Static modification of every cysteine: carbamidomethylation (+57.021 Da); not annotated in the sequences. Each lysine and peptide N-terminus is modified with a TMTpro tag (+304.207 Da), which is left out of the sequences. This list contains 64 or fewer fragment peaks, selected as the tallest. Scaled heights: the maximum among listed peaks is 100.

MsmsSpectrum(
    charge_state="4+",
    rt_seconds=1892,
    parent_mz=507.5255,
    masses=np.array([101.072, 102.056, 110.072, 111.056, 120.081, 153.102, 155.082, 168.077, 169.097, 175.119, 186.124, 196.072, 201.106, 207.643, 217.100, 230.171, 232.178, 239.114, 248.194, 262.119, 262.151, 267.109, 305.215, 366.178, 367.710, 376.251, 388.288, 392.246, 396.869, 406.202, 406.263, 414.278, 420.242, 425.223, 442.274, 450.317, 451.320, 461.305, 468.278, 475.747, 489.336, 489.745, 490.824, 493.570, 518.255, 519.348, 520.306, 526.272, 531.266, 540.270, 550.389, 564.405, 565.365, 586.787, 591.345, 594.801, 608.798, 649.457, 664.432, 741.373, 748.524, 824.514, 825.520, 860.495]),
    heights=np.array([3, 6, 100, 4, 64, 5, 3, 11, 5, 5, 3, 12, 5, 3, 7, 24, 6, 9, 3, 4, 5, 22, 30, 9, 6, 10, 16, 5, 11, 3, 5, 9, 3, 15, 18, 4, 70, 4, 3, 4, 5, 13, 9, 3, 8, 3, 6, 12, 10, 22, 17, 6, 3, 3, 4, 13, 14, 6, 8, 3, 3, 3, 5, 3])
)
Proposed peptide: GRTDDETHFNVK - 0.99
Bond coverage: 8 of 11; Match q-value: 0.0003; Measured neutral mass: 2026.073 Da; Stretches of unproven order: G1-D4
Labelled peaks: 102.056 E immonium, 110.072 H immonium, 120.081 F immonium, 239.114 internal TH, 262.119 internal FN, 305.215 intact tag, 367.710 b4++, 406.202 b8+++, 425.223 b5++, 451.320 y1, 489.745 b6++, 531.266 b7-H2O++, 540.270 b7++, 550.389 y2, 608.798 b8++, 664.432 y3

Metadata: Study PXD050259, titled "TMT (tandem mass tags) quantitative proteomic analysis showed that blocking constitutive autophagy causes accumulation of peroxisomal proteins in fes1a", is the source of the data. Organism: Arabidopsis thaliana. Experimental condition: material: seedlings; medium: MS solid medium. The protein sample was treated with trypsin for digestion. Acquisition details: instrument Q Exactive HF, fragmentation HCD.